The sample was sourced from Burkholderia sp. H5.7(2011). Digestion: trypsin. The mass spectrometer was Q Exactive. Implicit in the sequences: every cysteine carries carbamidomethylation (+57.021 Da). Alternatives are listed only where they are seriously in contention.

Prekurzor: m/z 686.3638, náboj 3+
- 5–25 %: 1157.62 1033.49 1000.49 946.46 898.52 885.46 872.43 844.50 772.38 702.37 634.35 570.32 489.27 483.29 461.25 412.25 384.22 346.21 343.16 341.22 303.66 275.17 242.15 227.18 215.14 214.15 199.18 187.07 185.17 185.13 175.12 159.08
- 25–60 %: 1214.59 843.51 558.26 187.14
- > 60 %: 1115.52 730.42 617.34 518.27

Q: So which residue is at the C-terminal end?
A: Arginine, written R.

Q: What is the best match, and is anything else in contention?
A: DAGVKVSDIDDVILVGGQTR [high, 99%]

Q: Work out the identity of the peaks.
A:
| m/z | ion |
|---|---|
| 159.08 | a2+ |
| 175.12 | y1+ |
| 187.07 | b2+ |
| 199.18 | int. IL-CO |
| 227.18 | int. IL |
| 343.16 | b4+ |
| 461.25 | y4+ |
| 518.27 | y5+ |
| 558.26 | b11++ |
| 570.32 | b6+ |
| 617.34 | y6+ |
| 634.35 | y12-H2O++ |
| 730.42 | y7+ |
| 772.38 | b8+ |
| 843.51 | y8+ |
| 885.46 | b9+ |
| 1000.49 | b10+ |
| 1115.52 | b11+ |
| 1214.59 | b12+ |

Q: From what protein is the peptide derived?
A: Chaperone protein DnaK (dnaK, P42373, Burkholderia cepacia), residues 328 to 347 (not unique: other genes encoding it, 1).